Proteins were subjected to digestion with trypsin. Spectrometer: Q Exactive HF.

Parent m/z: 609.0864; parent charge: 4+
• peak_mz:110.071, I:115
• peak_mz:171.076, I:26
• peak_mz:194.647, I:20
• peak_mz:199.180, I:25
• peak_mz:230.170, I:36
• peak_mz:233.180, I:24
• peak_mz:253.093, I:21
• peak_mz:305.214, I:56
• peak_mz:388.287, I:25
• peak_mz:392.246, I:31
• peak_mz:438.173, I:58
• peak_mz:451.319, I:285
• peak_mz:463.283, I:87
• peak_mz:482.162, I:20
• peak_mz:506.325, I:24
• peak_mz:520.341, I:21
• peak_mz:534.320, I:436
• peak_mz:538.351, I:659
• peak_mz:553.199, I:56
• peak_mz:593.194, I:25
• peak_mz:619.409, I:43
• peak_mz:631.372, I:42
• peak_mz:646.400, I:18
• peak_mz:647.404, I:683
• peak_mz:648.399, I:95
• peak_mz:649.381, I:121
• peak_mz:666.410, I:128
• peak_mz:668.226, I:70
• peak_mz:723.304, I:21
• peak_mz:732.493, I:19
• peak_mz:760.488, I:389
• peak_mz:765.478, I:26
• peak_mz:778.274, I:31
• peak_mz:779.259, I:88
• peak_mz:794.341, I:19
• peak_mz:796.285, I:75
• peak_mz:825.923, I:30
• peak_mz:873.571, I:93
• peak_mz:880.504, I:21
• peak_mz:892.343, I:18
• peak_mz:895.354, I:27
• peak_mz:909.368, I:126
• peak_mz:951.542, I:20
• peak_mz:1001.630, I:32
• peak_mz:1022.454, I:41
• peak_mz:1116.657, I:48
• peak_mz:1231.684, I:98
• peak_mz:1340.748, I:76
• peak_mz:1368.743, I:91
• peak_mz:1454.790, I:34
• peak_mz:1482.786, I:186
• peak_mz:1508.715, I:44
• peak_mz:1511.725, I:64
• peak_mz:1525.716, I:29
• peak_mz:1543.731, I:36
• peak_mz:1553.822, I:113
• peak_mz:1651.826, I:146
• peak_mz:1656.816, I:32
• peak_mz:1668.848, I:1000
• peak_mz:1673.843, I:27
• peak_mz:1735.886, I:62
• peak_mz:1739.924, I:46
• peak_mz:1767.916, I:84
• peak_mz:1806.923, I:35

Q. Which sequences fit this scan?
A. (+304.21)-SAALLLQN(+0.98)DHNADVQSK(+304.21)
Posterior probability: 0.98

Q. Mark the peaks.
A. 110.071 is imm(H) | 253.093 is internal-DH | 305.214 is cleaved tag | 392.246 is b1 | 438.173 is internal-DHNA | 451.319 is y1 | 463.283 is b2 | 482.162 is internal-N(+0.98)DHN | 506.325 is a3 | 520.341 is y2-H2O | 534.320 is b3 | 538.351 is y2 | 619.409 is a4 | 647.404 is b4 | 648.399 is y3-H2O | 649.381 is y3-NH3 | 666.410 is y3 | 732.493 is a5 | 760.488 is b5 | 765.478 is y4 | 825.923 is b13-H2O++ | 873.571 is b6 | 880.504 is y5 | 951.542 is y6 | 1001.630 is b7 | 1116.657 is b8 | 1231.684 is b9 | 1340.748 is a10 | 1368.743 is b10 | 1454.790 is a11 | 1482.786 is b11 | 1543.731 is y11-NH3 | 1553.822 is b12 | 1651.826 is b13-NH3 | 1656.816 is y12-NH3 | 1668.848 is b13 | 1673.843 is y12 | 1739.924 is a14 | 1767.916 is b14

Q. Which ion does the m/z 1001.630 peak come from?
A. m/z: 1001.630 | Ion: b7 | Description: the first 7 residues (SAALLLQ), charge 1+

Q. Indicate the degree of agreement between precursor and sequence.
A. Calculated m/z 609.0862 implies an error of +0.3 ppm.

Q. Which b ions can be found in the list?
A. b1, b2, b3, b4, b5, b6, b7, b8, b9, b10, b11, b12, b13 and b14.